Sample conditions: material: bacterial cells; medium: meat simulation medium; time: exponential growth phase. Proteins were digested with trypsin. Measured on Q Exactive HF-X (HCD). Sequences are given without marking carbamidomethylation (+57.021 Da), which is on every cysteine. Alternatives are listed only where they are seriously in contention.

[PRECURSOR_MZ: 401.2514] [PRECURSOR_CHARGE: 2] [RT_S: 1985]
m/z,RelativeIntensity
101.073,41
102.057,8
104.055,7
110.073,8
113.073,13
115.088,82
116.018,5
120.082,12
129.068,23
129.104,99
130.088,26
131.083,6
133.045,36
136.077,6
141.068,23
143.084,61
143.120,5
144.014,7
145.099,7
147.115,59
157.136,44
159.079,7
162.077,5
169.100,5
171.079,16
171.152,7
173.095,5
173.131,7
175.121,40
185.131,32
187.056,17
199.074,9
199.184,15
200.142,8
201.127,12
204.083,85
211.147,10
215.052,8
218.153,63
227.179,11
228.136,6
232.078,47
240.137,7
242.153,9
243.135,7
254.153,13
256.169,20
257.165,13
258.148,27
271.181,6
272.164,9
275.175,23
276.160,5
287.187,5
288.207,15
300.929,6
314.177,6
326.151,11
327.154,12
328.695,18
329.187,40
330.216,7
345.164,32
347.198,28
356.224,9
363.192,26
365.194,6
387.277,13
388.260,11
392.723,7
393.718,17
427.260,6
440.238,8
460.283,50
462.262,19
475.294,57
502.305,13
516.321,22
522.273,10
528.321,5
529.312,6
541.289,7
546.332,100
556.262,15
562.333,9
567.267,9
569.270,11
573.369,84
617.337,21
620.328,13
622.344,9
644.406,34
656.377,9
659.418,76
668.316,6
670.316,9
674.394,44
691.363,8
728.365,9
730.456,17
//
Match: AALASLQK (99%)
Modified residues: none | Backbone bonds with an ion: 7 of 7 | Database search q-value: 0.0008 | Protein's organism: Carnobacterium maltaromaticum | Neutral mass: 800.488 Da
Annotated peaks:
147.115  y1
275.175  y2
388.260  y3
475.294  y4
546.332  y5
659.418  y6
330.216  y6^2+
730.456  y7
143.084  b2
256.169  b3
129.104  y1-H2O
130.088  y1-NH3
257.165  y2-H2O
258.148  y2-NH3
528.321  y5-H2O
115.088  a2
254.153  internal LAS-H2O
272.164  internal LAS
329.187  internal SLQ
101.073  imm Q